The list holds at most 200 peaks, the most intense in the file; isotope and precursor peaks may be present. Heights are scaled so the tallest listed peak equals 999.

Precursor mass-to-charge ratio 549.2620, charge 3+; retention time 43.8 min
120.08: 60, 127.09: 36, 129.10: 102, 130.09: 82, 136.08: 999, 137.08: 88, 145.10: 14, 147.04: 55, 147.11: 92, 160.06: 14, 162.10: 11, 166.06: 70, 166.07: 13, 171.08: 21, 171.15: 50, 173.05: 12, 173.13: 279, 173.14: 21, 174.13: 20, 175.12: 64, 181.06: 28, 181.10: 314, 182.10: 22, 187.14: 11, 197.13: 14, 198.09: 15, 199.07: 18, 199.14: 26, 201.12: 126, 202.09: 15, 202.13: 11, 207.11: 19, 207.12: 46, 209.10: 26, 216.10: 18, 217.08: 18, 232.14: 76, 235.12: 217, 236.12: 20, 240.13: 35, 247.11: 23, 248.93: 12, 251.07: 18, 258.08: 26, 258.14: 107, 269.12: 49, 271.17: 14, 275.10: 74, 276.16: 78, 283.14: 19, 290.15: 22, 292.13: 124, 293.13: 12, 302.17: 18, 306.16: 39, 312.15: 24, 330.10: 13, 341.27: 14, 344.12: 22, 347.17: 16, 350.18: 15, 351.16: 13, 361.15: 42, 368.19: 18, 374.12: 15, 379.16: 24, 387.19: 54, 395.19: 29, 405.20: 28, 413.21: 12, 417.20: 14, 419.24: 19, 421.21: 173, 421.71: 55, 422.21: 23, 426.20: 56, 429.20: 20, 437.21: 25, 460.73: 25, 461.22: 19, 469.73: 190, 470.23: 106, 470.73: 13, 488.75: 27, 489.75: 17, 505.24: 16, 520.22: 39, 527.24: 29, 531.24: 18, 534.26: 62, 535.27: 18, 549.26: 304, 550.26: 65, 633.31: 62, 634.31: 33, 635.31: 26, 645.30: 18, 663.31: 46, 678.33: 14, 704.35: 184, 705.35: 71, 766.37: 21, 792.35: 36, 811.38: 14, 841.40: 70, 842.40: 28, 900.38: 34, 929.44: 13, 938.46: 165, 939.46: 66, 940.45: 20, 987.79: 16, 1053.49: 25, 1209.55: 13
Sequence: YQSLTDPHALDEEK
Match confidence: high
Theoretical neutral mass: 1644.7631 Da; Precursor mass error: +0.6 ppm; Explained intensity: 73%; Cleavages seen: 11 of 13; Precursor neutral mass: 1644.764 Da
Fragment assignments: 129.10 y1-H2O, 130.09 y1-NH3, 136.08 immonium Y, 137.08 immonium Y isotope, 147.11 y1, 173.13 internal SL-CO, 174.13 internal SL-CO isotope, 198.09 internal QS-H2O, 199.07 internal TD-H2O, 201.12 internal SL, 202.13 internal SL isotope, 207.12 internal PH-CO, 209.10 internal HA, 216.10 internal QS, 217.08 internal TD, 235.12 internal PH, 236.12 internal PH isotope, 258.14 y2-H2O, 275.10 b2-NH3, 276.16 y2, 292.13 b2, 293.13 b2 isotope, 302.17 internal SLT, 306.16 internal PHA, 351.16 a3, 361.15 b3-H2O, 374.12 internal DEE, 379.16 b3, 387.19 y3-H2O, 405.20 y3, 417.20 internal SLTD, 419.24 internal PHAL, 421.21 y7 2+, 421.71 y7 2+ isotope, 422.21 y7 2+ 2nd isotope, 429.20 internal ALDE, 437.21 internal HALD, 460.73 y8-H2O 2+, 461.22 y8-H2O 2+ isotope, 469.73 y8 2+, 470.23 y8 2+ isotope, 470.73 y8 2+ 2nd isotope, 520.22 y4, 527.24 y9 2+, 534.26 internal PHALD, 535.27 internal PHALD isotope, 549.26 precursor 3+, 633.31 y5, 634.31 y5 isotope, 635.31 y5 2nd isotope, 663.31 internal PHALDE, 704.35 y6, 705.35 y6 isotope, 841.40 y7, 842.40 y7 isotope, 938.46 y8, 939.46 y8 isotope, 1053.49 y9

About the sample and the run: Peptides were generated by digestion with trypsin.